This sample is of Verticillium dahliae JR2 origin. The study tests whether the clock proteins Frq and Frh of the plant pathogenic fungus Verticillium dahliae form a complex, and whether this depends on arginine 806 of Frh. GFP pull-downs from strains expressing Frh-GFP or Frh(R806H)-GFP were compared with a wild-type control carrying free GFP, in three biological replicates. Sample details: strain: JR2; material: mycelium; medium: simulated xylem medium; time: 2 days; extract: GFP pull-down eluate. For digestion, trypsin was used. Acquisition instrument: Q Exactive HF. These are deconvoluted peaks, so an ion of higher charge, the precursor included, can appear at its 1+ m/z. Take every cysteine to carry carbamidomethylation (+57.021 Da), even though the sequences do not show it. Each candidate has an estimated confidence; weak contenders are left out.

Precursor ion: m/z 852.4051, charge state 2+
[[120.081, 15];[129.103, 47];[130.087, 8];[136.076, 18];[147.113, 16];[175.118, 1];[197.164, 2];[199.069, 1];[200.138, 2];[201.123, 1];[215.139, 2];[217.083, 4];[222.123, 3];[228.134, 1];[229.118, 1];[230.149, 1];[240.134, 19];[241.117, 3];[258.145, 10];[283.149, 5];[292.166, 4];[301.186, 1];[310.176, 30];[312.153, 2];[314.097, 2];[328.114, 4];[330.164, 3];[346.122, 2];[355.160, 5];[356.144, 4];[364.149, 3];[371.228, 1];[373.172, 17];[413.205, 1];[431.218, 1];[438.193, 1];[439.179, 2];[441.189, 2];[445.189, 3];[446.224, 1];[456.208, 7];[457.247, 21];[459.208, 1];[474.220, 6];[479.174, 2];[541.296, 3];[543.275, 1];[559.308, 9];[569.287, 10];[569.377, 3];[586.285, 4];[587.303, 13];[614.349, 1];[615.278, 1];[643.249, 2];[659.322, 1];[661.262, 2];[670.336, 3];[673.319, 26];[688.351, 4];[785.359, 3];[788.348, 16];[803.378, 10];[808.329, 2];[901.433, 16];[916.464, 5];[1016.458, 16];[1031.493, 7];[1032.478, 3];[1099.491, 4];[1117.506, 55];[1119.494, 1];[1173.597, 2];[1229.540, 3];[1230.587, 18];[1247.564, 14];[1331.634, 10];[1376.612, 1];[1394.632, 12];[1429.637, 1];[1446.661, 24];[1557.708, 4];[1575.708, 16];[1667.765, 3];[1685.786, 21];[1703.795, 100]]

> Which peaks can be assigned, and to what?
p 1703.795, y9 1117.506, y1-H2O 129.103, y2 310.176, y5 673.319, y12 1446.661, y3 457.247, b2-H2O 240.134, imm Y 136.076, y10 1230.587, b3 373.172, y6 788.348, y7 901.433, y1 147.113, y8 1016.458, y13 1575.708, imm F 120.081, b11 1247.564, b5 587.303, b12 1394.632, b2 258.145, b7 803.378, y11 1331.634, a5 559.308, y1-NH3 130.087, b9 1031.493, b4-H2O 456.208, b4 474.220, b3-H2O 355.160, b8 916.464, b13 1557.708, y9-H2O 1099.491, int(EDT-H2O) 328.114, y2-H2O 292.166, b6 688.351, y4 586.285, int(DT) 217.083, b3-NH3 356.144, b6-H2O 670.336, int(SEF) 364.149, int(DTI) 330.164, b2-NH3 241.117, int(DTI-H2O) 312.153, int(EDT) 346.122, int(DSEF) 479.174, int(TI) 215.139, a2 230.149, int(EDTI) 459.208, int(DI) 229.118, a4 446.224, b12-H2O 1376.612, y12-NH3 1429.637, int(DI-CO) 201.123, b11-H2O++ 615.278

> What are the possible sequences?
1) KEDTITDIDSEFYK | 99%